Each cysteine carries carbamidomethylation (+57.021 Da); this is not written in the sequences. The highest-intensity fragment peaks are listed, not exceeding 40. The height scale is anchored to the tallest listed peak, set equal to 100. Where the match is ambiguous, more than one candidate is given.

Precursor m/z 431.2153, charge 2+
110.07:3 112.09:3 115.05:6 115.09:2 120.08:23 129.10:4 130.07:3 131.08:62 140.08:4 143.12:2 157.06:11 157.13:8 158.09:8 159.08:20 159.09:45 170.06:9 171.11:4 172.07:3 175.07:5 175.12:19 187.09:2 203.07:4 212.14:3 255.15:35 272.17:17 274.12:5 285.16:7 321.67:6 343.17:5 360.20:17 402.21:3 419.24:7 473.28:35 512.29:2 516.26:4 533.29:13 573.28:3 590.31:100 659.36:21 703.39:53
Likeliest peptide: SDWLNAR
Certainty: 0.95
Chemical formula: C37H56N12O12
Calculated mass: 860.4141 Da
Precursor error: +2.3 ppm
Protein: Lipoprotein (TPE_0546, S5ZKE5)
Order not shown by the fragments: S1-D2, N5-A6
Fragment ions:
immonium R-NH3	112.09
y1-NH3+	158.09
immonium W	159.09
a2+	175.07
y1+	175.12
b2+	203.07
y5-NH3++	321.67
y3-NH3+	343.17
y3+	360.20
y4+	473.28
y5+	659.36
Likely co-fragmented peptide: SALGNFPR (2+), giving b2+ 159.08, y2+ 272.17, y3+ 419.24, y4+ 533.29, y5+ 590.31, y6+ 703.39

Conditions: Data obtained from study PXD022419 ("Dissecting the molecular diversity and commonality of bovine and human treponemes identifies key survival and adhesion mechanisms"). Sample conditions: organism: Treponema pedis; material: cell pellet. Digestion enzyme: trypsin. Run on Q Exactive.